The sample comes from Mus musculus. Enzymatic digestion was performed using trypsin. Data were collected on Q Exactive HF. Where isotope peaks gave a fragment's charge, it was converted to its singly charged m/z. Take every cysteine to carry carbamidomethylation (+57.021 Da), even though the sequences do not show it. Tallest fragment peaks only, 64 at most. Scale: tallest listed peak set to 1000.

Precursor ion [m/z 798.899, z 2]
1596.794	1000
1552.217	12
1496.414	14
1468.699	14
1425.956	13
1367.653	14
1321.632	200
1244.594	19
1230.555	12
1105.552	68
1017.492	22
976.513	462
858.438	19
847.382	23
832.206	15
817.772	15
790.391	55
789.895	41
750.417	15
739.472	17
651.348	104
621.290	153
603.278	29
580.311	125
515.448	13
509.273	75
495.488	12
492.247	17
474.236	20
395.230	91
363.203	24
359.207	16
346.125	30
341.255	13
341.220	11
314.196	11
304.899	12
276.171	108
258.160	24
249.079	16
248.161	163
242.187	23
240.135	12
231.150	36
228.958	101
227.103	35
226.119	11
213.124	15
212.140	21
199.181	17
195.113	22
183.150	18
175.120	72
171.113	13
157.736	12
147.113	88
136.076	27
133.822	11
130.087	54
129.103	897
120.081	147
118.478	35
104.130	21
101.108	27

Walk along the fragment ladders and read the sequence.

The precursor at m/z 798.899, charge 2+, has a neutral mass of 1595.783 Da.

y-ion series, C-terminus onward, starting at 19.018 (water plus a proton):
y1 147.113: +128.095 = K
y2 248.161: +101.048 = T
y3 395.230: +147.069 = F
y4 509.273: +114.043 = N
y5 580.311: +71.038 = A
y6 651.348: +71.037 = A
y7 750.417: +99.069 = V
y9 976.513: +226.096 = a gap consistent with E + P
y10 1105.552: +129.039 = E
y12 1321.632: +216.080 = a gap consistent with D + T, or E + S
y13 1468.699: +147.067 = F
Spacing between the final y ion and MH+: 128.09 = K

Here is the b series, read from the N-terminus and starting from a proton (1.007):
b2 276.171: +275.164 = a gap consistent with F + K
b3 363.203: +87.032 = S
b4 492.247: +129.044 = E
b5 621.290: +129.043 = E
b7 847.382: +226.092 = a gap consistent with E + P
b9 1017.492: +170.110 = a gap consistent with A + V, or G + L/I

So far the sequence reads KFSEE[226.092]VAANFTK, with masses in place of the unread parts.

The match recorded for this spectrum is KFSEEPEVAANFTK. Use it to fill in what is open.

PE weighs 226.095, for the gap of 226.092.
The whole peptide comes to 1595.783 Da, against 1595.783 measured.

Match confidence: 0.99
Peak assignments: 1596.794 prec; 129.103 y1-H2O; 976.513 y9; 1321.632 y12; 248.161 y2; 621.290 b5; 120.081 immonium F; 580.311 y5; 276.171 b2; 651.348 y6; 395.230 y3; 147.113 y1; 509.273 y4; 1105.552 y10; 790.391 prec-NH3++; 130.087 y1-NH3; 789.895 prec-H2O++; 227.103 internal EP; 346.125 internal SEE; 603.278 b5-H2O; 101.108 a1; 363.203 b3; 258.160 b2-H2O; 847.382 b7; 1017.492 b9; 474.236 b4-H2O; 492.247 b4; 750.417 y7; 1468.699 y13; 171.113 internal VA